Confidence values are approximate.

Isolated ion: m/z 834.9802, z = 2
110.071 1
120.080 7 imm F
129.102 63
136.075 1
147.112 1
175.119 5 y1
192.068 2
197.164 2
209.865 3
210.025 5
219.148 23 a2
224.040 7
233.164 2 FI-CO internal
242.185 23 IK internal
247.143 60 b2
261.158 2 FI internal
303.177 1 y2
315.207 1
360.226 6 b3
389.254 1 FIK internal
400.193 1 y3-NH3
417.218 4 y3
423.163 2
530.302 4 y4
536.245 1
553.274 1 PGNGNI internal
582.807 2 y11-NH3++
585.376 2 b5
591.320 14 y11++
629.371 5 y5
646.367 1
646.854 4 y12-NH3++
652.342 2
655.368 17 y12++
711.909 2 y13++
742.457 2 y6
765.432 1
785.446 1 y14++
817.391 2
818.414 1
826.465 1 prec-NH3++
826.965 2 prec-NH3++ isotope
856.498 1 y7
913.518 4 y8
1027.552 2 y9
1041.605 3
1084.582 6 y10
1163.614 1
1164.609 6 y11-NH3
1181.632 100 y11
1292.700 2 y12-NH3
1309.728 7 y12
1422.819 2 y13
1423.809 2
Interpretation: VFIKPGNGNIVINQR 99%
PTMs: none; Molecular formula: C75H125N23O20; Error: -0.8 ppm; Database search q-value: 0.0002; Order not fixed by the main ion series: none

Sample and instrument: The sample was digested using trypsin. The experiment used Q Exactive HF as its mass spectrometer.